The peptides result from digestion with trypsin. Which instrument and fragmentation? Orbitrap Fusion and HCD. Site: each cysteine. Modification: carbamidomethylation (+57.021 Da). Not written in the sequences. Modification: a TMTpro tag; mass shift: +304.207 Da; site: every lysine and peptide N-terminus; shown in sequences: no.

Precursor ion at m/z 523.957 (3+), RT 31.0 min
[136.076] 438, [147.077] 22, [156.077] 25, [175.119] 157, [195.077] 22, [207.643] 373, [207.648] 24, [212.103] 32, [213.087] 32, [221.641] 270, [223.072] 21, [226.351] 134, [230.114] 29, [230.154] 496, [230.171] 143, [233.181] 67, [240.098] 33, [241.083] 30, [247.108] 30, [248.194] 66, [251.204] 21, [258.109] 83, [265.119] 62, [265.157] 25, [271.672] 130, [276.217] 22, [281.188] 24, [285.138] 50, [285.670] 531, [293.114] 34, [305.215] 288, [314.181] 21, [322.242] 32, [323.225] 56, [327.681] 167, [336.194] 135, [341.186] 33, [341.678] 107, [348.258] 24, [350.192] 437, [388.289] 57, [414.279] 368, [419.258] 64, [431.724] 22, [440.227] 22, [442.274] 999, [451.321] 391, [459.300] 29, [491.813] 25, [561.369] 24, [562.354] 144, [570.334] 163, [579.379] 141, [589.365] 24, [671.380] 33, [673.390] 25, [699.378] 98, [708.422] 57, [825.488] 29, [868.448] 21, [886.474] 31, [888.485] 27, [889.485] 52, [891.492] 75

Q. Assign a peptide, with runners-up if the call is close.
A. HQEYEQK (98%)

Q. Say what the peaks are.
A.
442.274 b1
285.670 b2 2+
136.076 immonium Y
350.192 b3 2+
451.321 y1
414.279 a1
305.215 cleaved tag
221.641 b1 2+
570.334 b2
562.354 y2-NH3
579.379 y2
341.678 b3-NH3 2+
699.378 b3
258.109 int QE
265.119 int EY-CO
708.422 y3
293.114 int EY
240.098 int QE-H2O
671.380 a3
341.186 b3-H2O 2+
230.114 int QE-CO
561.369 y2-H2O
431.724 b4 2+